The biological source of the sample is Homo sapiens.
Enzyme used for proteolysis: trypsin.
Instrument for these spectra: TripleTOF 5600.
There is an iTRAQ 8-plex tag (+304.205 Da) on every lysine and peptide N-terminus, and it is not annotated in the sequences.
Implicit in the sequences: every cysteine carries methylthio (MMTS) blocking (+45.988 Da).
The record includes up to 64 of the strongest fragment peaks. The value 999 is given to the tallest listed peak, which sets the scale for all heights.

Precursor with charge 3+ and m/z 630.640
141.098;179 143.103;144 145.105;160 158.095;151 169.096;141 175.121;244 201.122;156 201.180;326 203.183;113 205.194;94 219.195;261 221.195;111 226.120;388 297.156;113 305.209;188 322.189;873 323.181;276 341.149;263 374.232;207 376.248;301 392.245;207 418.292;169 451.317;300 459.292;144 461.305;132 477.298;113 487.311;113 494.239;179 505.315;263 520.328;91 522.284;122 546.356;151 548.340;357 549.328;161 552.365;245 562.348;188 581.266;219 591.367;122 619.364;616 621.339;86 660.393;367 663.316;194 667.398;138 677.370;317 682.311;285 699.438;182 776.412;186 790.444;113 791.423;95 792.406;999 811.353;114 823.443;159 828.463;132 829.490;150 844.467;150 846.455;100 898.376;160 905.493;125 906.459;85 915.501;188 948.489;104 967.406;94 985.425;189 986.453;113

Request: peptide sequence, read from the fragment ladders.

In neutral form, the 3+ precursor at m/z 630.640 has a mass of 1888.898 Da.

Reading the y ions from the C-terminus, with water plus a proton (19.018) as the start:
y1 175.121: +156.103 = R
y2 322.189: +147.068 = F
y4 494.239: +172.050 = a gap that fits D + G (order open)
y5 581.266: +87.027 = S
y6 682.311: +101.045 = T
y7 811.353: +129.042 = E
y8 898.376: +87.023 = S
y9 985.425: +87.049 = S
Last y ion to whole peptide (MH+): 904.48 = an unresolved gap

b ions: N-terminus first, starting mass one proton (1.007):
b1 392.245: +391.238 = S with the terminal +304.21
b3 562.348: +170.103 = a gap that fits A + V, or G + L/I (order open)
b4 677.370: +115.022 = D
b5 792.406: +115.036 = D
b6 905.493: +113.087 = L/I

What the steps support is S[170.103]DDLSSETS[172.050]FR; they leave the rest open. I and L are not distinguished.

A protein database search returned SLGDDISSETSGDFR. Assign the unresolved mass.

170.103 = LG (calculated 170.106)
172.050 = GD (calculated 172.048)
Whole peptide: calculated 1888.896 Da, measured 1888.898.

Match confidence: secure, 99%
Annotation:
- 158.095: y1-NH3+
- 175.121: y1+
- 322.189: y2+
- 392.245: b1+
- 487.311: b2-H2O+
- 494.239: y4+
- 562.348: b3+
- 581.266: y5+
- 677.370: b4+
- 682.311: y6+
- 792.406: b5+
- 811.353: y7+
- 898.376: y8+
- 905.493: b6+
- 967.406: y9-H2O+
- 985.425: y9+